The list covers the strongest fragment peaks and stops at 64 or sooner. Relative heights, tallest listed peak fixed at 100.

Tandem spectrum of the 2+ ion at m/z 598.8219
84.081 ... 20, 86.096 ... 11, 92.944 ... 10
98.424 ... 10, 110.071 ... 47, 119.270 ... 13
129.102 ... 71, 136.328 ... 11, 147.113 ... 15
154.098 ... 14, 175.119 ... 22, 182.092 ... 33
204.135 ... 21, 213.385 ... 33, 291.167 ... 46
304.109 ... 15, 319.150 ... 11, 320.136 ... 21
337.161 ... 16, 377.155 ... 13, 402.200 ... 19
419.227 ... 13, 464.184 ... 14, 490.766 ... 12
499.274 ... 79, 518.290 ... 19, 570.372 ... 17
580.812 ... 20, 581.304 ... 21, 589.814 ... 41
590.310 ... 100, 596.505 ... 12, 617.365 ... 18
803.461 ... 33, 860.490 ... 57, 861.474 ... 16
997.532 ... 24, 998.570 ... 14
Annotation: 590.310 parent-NH3++, 499.274 y10++, 129.102 y1-H2O, 860.490 y9, 110.071 imm. H, 291.167 y3, 589.814 parent-H2O++, 182.092 b2-H2O, 803.461 y8, 997.532 y10, 204.135 y2, 320.136 b3-NH3, 84.081 imm. K-NH3, 518.290 y5, 402.200 y4-NH3, 617.365 y6, 337.161 b3, 147.113 y1, 464.184 b5-NH3, 419.227 y4, 377.155 b4-NH3, 490.766 y10-NH3++, 319.150 b3-H2O
Leading candidate: QAHGSVVVQSGK, 99%
Modifications: none
Theoretical neutral mass: 1195.6309 Da
Precursor mass error: -1.4 ppm
Intensity explained: 76%
Backbone bonds with an ion: 9 of 11
Neutral mass: 1195.629 Da

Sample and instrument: This sample is of Maribacter sp. MAR_2009_72 origin. Sample details: strain: MAR_2009_72 (DSM 29384); material: cells; medium: HaHa_100V with 0.3 g/L casamino acids; treatment: galactose; dose: 2 g/L; time: harvest at OD600 0.25. Enzyme used for proteolysis: trypsin. MS instrument: Q Exactive HF | fragmentation: HCD.